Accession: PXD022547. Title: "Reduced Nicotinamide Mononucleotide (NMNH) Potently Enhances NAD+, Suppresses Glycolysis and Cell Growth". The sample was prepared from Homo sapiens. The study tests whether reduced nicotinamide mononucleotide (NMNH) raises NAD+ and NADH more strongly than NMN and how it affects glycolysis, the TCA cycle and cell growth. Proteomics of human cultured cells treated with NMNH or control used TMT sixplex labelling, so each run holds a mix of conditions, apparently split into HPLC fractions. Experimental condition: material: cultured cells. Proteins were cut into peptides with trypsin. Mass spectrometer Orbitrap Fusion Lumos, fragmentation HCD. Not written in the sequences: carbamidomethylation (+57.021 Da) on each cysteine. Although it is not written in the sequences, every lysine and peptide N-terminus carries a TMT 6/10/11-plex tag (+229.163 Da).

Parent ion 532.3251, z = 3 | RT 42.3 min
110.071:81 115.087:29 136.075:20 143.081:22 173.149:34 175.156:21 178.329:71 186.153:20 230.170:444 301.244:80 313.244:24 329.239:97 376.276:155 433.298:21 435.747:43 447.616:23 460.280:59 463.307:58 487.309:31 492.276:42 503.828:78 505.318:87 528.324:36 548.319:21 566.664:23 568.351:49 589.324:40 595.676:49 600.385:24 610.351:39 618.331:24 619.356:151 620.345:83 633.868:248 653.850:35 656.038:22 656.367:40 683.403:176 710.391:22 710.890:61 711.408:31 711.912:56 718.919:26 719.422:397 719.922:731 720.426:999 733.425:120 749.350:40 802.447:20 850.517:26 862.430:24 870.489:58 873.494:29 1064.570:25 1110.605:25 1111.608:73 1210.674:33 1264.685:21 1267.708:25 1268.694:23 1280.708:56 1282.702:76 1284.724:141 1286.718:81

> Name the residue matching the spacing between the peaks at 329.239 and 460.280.
The step is 131.041; methionine (M) has residue mass 131.040 and matches it.

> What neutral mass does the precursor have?
The value is 1593.953 Da, the product of (m/z − 1.00728) and 3.

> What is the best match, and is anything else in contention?
VMECLKK
ID confidence: confident, 99%
Not ruled out: none

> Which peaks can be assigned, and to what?
230.170,cleaved tag
633.868,y6^2
376.276,y1
329.239,b1
301.244,a1
503.828,y4^2
460.280,b2
568.351,y5^2
589.324,b3
749.350,b4
610.351,b6^2
862.430,b5

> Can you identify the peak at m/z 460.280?
The peak at m/z 460.280 belongs to b2, i.e. the first 2 residues (VM), charge 1+.

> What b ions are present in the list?
b1, b2, b3, b4, b5 and b6.

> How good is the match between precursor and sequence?
Calculated m/z 532.3258 implies an error of -1.3 ppm.

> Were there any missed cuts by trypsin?
1, after K6.